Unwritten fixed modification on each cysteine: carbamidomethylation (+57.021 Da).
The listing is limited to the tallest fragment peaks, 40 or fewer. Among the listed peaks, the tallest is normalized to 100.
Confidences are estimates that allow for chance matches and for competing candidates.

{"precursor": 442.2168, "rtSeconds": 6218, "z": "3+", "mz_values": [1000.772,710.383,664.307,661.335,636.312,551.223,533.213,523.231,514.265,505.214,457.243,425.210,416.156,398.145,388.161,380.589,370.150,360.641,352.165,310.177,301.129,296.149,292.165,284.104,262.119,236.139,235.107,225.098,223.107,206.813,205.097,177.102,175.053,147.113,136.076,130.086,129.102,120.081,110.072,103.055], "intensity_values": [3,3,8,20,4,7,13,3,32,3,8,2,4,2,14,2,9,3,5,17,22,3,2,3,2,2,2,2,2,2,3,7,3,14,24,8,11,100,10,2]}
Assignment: YHSYIFGFYK
Match confidence: 0.99
Other contenders: none
Formula: C68H85N13O15; Monoisotopic mass: 1323.6288 Da; Cleavages seen: 8 of 9; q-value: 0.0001; Neutral mass: 1323.629 Da
Peak annotations: 120.081: Imm-F, 514.265: y4+, 136.076: Imm-Y, 301.129: b2+, 661.335: y5+, 310.177: y2+, 388.161: b3+, 147.113: y1+, 533.213: b4-H2O+, 129.102: y1-H2O+, 110.072: Imm-H, 370.150: b3-H2O+, 130.086: y1-NH3+, 457.243: y3+, 664.307: b5+, 177.102: int. FG-CO, 551.223: b4+, 352.165: int. FGF, 636.312: a5+, 523.231: a4+, 205.097: int. FG, 225.098: int. HS, 292.165: y2-H2O+

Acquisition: Biological source: Macaca mulatta. The sample: material: cerebrospinal fluid. The proteins underwent trypsin digestion. Acquired on Q Exactive with HCD.